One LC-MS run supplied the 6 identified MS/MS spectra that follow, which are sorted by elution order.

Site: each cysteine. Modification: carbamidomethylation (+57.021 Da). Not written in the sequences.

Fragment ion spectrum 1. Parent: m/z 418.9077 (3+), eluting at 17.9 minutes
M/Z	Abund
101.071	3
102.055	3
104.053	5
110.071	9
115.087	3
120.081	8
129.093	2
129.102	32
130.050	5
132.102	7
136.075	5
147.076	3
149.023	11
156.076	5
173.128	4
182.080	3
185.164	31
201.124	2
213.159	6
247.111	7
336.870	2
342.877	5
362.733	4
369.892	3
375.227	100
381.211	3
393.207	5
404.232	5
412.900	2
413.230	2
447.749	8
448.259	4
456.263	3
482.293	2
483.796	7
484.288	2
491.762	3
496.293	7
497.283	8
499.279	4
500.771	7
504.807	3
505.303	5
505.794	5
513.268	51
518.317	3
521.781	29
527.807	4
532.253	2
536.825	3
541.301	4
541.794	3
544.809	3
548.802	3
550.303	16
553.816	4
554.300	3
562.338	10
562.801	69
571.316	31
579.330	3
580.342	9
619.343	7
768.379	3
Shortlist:
1) IVTRPRERPM (99%)
Molecular formula: C53H95N19O14S
Theoretical neutral mass: 1253.7027 Da
Peak identities: y9-NH3(2+) = 562.801, y8-NH3(2+) = 513.268, y9(2+) = 571.316, a2 = 185.164, y8(2+) = 521.781, b8-NH3(2+) = 496.293, y2 = 247.111, b2 = 213.159, Imm-M = 104.053, y6(2+) = 393.207, int VT-CO = 173.128, y6-NH3 = 768.379, Imm-E = 102.055, y9(3+) = 381.211, b8(2+) = 504.807, y4 = 532.253, int VT = 201.124, prec-NH3(3+) = 413.230, prec-H2O(3+) = 412.900

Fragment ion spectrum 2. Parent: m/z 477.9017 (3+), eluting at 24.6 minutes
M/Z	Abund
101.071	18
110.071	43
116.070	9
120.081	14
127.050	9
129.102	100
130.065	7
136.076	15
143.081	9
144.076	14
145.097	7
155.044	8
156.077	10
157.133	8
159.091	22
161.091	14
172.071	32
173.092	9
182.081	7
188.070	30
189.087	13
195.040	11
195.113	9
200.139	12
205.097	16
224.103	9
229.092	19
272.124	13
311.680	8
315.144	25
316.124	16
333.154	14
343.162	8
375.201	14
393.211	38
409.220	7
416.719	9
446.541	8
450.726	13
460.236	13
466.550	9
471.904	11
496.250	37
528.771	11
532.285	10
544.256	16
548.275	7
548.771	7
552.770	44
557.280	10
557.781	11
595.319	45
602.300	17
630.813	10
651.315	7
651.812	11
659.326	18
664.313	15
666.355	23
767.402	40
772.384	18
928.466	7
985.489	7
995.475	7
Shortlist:
1) NGGVGRCAQAKQW (99%)
Molecular formula: C59H94N22O18S
Theoretical neutral mass: 1430.6837 Da
Peak identities: y9(2+) = 552.770, b2 = 172.071, y2-H2O = 315.144, Imm-W = 159.091, b3 = 229.092, y12(2+) = 659.326, Imm-Q = 101.071, y10(2+) = 602.300, y9-NH3(2+) = 544.256, y1 = 205.097, y2-NH3 = 316.124, y2 = 333.154, a2 = 144.076, y4 = 532.285, y11(2+) = 630.813, b2-NH3 = 155.044
Likely co-fragmented peptide: STTAVSARY (2+, m/z 478.25): y1 = 182.081, b2 = 189.087, y3 = 409.220, b5 = 460.236, y4 = 496.250, y5 = 595.319, y6 = 666.355, y7 = 767.402

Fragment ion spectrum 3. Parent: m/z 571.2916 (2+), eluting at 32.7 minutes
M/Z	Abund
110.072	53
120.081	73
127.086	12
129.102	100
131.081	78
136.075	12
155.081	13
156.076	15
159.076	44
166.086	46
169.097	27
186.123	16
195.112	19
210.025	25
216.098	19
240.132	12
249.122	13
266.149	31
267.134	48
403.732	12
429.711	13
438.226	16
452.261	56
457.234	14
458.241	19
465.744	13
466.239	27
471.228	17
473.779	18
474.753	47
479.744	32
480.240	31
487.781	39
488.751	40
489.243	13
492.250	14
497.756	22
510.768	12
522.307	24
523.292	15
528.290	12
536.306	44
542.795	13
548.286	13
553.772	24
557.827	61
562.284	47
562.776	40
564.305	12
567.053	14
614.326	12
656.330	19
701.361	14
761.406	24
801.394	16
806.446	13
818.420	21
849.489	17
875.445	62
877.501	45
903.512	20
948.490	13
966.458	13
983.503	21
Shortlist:
1) SAGKRGGFNTF (99%)
Molecular formula: C50H76N16O15
Theoretical neutral mass: 1140.5676 Da
Peak identities: a2 = 131.081, Imm-F = 120.081, b9 = 875.445, y2 = 267.134, prec-H2O(2+) = 562.284, y1 = 166.086, b2 = 159.076, prec-NH3(2+) = 562.776, b10(2+) = 488.751, b10-H2O(2+) = 479.744, b10-NH3(2+) = 480.240, b8 = 761.406, y9 = 983.503, b3 = 216.098, b9(2+) = 438.226, y9(2+) = 492.250, b9-NH3(2+) = 429.711, y2-H2O = 249.122, b7 = 614.326

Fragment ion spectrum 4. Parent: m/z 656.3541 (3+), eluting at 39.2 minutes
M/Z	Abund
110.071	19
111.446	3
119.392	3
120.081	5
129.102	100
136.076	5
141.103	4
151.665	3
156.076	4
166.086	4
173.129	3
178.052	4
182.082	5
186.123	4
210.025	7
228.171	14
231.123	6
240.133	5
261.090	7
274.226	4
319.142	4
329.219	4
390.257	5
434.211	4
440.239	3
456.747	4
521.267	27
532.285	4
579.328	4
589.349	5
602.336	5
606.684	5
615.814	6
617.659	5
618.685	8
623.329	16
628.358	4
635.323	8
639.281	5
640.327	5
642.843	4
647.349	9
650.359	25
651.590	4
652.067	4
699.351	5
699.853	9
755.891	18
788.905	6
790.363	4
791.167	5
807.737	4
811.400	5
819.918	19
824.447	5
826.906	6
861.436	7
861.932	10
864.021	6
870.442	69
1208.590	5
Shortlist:
1) VKTQLQLDERSHPPRY (99%)
Molecular formula: C86H139N27O26
Theoretical neutral mass: 1966.0385 Da
Peak identities: y14(2+) = 870.442, y8(2+) = 521.267, y13(2+) = 819.918, Imm-H = 110.071, y12(2+) = 755.891, y15(3+) = 623.329, b2 = 228.171, y14-NH3(2+) = 861.932, y10(2+) = 635.323, y14-H2O(2+) = 861.436, Imm-Y = 136.076, y11(2+) = 699.351, y1 = 182.082, y4 = 532.285, b3 = 329.219, y7(2+) = 456.747

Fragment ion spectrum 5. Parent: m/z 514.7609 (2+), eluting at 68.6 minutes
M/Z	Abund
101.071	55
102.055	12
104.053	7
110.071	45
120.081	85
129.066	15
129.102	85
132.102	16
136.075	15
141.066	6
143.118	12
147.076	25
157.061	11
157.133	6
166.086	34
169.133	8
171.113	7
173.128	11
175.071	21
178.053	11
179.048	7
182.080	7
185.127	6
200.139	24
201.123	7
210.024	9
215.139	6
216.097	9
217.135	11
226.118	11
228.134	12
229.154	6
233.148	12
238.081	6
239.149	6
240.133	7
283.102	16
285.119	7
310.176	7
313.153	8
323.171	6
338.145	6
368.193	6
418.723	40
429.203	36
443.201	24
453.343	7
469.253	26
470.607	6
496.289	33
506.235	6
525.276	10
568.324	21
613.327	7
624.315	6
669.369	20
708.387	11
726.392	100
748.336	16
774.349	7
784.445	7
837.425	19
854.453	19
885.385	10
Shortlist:
1) SSQGTVRFF (99%)
Molecular formula: C46H69N13O14
Theoretical neutral mass: 1027.5087 Da
Peak identities: y6 = 726.392, Imm-F = 120.081, Imm-Q = 101.071, y7-H2O(2+) = 418.723, y1 = 166.086, y3 = 469.253, a2 = 147.076, b2 = 175.071, y4 = 568.324, y5 = 669.369, y7 = 854.453, y7-NH3 = 837.425, b2-H2O = 157.061, y6-H2O = 708.387, y2 = 313.153, b3-H2O = 285.119

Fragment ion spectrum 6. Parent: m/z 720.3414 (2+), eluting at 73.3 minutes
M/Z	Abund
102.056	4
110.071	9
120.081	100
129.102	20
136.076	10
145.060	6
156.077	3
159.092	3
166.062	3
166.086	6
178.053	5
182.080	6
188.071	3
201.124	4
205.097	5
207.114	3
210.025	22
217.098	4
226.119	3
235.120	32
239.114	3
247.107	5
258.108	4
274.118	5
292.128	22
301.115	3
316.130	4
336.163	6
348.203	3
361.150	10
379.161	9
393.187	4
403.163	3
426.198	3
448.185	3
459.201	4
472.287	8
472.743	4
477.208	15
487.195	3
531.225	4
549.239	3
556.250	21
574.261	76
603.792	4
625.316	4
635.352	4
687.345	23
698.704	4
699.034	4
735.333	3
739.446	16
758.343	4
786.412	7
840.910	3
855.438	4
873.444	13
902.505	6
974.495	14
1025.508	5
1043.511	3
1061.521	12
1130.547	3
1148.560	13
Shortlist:
1) SGFSSTSVLPHTGY (99%)
Molecular formula: C64H94N16O22
Theoretical neutral mass: 1438.6729 Da
Peak identities: Imm-F = 120.081, y5 = 574.261, int PH = 235.120, y6 = 687.345, b3 = 292.128, y5-H2O = 556.250, y4 = 477.208, y9 = 974.495, y8 = 873.444, y11 = 1148.560, y10 = 1061.521, b4-H2O = 361.150, Imm-Y = 136.076, Imm-H = 110.071, b4 = 379.161, y7 = 786.412, int PHT = 336.163, y1 = 182.080, b2 = 145.060, int GF = 205.097, b3-H2O = 274.118, y4-H2O = 459.201, y8-H2O = 855.438, int PHTG = 393.187, y11-H2O = 1130.547, int LPH = 348.203, y10-H2O = 1043.511, int HT = 239.114, b5-H2O = 448.185, b8-H2O = 735.333

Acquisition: This sample is of Homo sapiens origin. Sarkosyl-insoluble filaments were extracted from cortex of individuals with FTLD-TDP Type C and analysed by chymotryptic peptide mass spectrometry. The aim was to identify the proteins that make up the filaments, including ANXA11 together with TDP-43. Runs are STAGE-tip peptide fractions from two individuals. Recorded for this sample: material: prefrontal cortex, sarkosyl-insoluble filament extract; clinical group: FTLD-TDP type C; extract: sarkosyl-insoluble, chymotrypsin digest; fraction: 4. The proteins were cleaved with chymotrypsin. MS instrument: Q Exactive Plus | fragmentation: HCD.